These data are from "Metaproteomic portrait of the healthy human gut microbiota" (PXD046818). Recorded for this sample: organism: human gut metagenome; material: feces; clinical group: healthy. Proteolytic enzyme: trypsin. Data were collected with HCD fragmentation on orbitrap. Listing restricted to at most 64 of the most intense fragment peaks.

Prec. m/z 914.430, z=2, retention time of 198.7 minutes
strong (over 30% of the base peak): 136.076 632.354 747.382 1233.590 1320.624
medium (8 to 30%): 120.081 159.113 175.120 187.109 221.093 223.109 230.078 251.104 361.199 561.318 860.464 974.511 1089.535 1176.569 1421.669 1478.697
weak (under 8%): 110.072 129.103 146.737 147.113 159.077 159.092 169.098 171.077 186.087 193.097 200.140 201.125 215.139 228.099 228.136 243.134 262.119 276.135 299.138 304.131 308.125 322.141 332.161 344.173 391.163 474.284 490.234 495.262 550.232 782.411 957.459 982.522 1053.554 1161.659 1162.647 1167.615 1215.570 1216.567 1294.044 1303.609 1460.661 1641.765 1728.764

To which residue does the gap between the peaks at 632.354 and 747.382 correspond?
With a residue mass of 115.027, aspartate (D) matches the gap of 115.028.

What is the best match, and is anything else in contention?
  VSYGTSGSDNIDASLWR (99%)

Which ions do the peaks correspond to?
136.076 = immonium Y; 159.077 = internal GT; 159.092 = immonium W; 159.113 = a2; 169.098 = b2-H2O; 175.120 = y1; 187.109 = b2; 193.097 = internal YG-CO; 200.140 = internal NI-CO; 201.125 = internal SL; 221.093 = internal YG; 223.109 = internal SY-CO; 228.136 = internal NI; 230.078 = internal DN; 251.104 = internal SY; 304.131 = internal YGT-H2O; 308.125 = internal SYG; 322.141 = internal YGT; 332.161 = b3-H2O; 344.173 = y2-NH3; 361.199 = y2; 474.284 = y3; 490.234 = b5-H2O; 561.318 = y4; 632.354 = y5; 747.382 = y6; 860.464 = y7; 974.511 = y8; 1089.535 = y9; 1176.569 = y10; 1215.570 = y11-H2O; 1216.567 = y11-NH3; 1233.590 = y11; 1320.624 = y12; 1421.669 = y13; 1478.697 = y14; 1641.765 = y15

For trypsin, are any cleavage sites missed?
Zero.

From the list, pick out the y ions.
y1, y2, y3, y4, y5, y6, y7, y8, y9, y10, y11, y12, y13, y14 and y15.

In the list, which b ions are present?
b2.